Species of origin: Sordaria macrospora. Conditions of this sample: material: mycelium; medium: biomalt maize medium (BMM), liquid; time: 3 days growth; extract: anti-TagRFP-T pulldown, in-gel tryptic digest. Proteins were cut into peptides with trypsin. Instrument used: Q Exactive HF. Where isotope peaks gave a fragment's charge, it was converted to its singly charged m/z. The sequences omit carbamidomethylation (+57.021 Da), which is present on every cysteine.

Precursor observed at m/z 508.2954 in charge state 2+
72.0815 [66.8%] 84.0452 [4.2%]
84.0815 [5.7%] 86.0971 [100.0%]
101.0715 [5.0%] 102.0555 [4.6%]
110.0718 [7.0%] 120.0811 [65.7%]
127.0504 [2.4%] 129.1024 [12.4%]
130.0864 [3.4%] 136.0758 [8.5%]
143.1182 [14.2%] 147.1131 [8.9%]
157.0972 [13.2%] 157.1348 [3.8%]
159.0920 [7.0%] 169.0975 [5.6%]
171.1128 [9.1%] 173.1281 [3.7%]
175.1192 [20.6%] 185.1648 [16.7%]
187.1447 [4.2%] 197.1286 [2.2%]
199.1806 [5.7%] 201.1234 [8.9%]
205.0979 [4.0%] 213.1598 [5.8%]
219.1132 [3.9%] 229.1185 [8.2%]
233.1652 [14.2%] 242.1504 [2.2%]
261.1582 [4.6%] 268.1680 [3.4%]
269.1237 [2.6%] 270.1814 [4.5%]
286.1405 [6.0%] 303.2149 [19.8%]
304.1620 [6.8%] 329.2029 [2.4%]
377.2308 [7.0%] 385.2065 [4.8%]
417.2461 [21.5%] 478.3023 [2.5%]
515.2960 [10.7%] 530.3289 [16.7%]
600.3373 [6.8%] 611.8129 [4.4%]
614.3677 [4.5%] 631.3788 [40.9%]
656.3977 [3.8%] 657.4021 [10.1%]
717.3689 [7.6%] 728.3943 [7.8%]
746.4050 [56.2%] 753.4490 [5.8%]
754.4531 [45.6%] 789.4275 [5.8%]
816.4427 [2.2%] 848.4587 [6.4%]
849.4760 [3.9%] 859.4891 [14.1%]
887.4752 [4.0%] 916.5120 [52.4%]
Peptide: VGLDTIIER 0.90
Mods: none
Chemical formula: C44H78N12O15
Theoretical neutral mass: 1014.5710 Da
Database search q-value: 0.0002
From protein: NAD-specific glutamate dehydrogenase (SMACR_01896, A0A8S8ZTD9)
Position in protein: 1039-1047
Protein's organism: Sordaria macrospora
Measured neutral mass: 1014.576 Da
Peak annotations: 175.12 = y1 +R; 304.16 = y2 +E; 417.25 = y3 +I; 530.33 = y4 +I; 631.38 = y5 +T; 746.41 = y6 +D; 859.49 = y7 +L; 916.51 = y8 +G; 157.10 = b2 +VG; 270.18 = b3 +L; 385.21 = b4 +D; 728.39 = y6-18; 129.10 = a2; 143.12 = int. GL-28; 171.11 = int. GL; 201.12 = int. LD-28; 229.12 = int. LD; 286.14 = int. GLD; 72.08 = imm. V; 84.05 = imm. E-18; 86.10 = imm. L/I; 102.06 = imm. E